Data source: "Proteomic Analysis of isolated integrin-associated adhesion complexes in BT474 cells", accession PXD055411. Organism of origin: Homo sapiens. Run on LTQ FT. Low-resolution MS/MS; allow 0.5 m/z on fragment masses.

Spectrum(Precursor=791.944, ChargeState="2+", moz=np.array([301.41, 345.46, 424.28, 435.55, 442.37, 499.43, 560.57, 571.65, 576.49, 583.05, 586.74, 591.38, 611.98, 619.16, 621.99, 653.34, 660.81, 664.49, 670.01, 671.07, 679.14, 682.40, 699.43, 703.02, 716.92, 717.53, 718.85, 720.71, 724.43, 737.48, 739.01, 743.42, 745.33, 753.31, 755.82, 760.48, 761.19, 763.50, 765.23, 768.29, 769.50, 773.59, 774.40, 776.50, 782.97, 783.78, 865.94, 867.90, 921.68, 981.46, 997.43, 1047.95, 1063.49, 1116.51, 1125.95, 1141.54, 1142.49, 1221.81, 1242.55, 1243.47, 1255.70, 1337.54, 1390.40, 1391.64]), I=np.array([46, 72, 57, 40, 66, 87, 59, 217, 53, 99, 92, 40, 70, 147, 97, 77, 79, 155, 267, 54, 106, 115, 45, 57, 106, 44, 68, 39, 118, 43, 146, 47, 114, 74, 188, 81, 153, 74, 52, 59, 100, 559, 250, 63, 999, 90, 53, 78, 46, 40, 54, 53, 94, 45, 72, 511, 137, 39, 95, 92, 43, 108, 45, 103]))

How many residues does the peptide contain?
Its length is 14 residues.

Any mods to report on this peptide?
Yes, namely carbamidomethylation on C7.

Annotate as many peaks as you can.
- y6, 699.43
- y10, 1141.54
- y10 2+, 571.65
- y11 +T, 1242.55
- y11 2+, 621.99
- y12 2+ +N, 679.14
- b4, 442.37
- b6 +PN, 653.34
- b9 +C(+57.02)AL, 997.43
- b12 +QIV, 1337.54
- y6-NH3, 682.40
- y7-NH3, 753.31
- y12-H2O 2+, 670.01
- b4-H2O, 424.28
- b13-NH3, 1391.64
- prec-H2O 2+, 782.97
- y10 13C, 1142.49
- y11 13C, 1243.47

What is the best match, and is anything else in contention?
ILNTPNC(+57.02)ALQIVAR (good); or LLNLMWLP(+15.99)K(+15.99)PP(+15.99)GR (speculative)
Another sequence also explains some of the peaks.

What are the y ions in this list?
y6, y10, y11 and y12.

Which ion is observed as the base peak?
What appears at m/z 782.97 is prec-H2O 2+, namely the whole peptide after loss of water.

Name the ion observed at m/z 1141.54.
m/z: 1141.54 | Ion: y10 | Description: the last 10 residues (PNCALQIVAR), charge 1+